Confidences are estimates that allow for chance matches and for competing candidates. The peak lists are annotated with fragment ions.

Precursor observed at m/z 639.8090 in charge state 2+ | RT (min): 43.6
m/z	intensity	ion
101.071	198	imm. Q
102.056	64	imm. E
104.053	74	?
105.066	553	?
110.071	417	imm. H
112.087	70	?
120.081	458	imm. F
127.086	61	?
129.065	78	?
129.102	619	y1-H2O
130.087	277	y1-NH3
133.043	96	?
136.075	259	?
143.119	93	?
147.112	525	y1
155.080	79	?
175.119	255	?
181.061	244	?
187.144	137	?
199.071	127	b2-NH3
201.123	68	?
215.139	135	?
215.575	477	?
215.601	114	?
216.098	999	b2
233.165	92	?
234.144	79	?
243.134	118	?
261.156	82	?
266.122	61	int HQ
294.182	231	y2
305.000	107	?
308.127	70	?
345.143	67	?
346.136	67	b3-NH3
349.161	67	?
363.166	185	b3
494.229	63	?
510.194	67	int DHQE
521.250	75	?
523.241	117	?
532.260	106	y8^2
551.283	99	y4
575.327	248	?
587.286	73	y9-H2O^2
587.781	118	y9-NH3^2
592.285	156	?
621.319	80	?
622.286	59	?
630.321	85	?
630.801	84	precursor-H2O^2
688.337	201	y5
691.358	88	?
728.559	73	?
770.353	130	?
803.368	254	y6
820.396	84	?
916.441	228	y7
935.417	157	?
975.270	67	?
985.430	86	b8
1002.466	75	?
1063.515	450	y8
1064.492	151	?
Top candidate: SQFLDHQEFK (99%)
Chemical formula: C58H83N15O18; Calculated monoisotopic mass: 1277.6041 Da; Bonds covered: 7 of 9; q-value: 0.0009; Order not shown by the fragments: S1-Q2, Q7-E8

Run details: The proteins had been digested by trypsin. Setup: Q Exactive HF-X, HCD.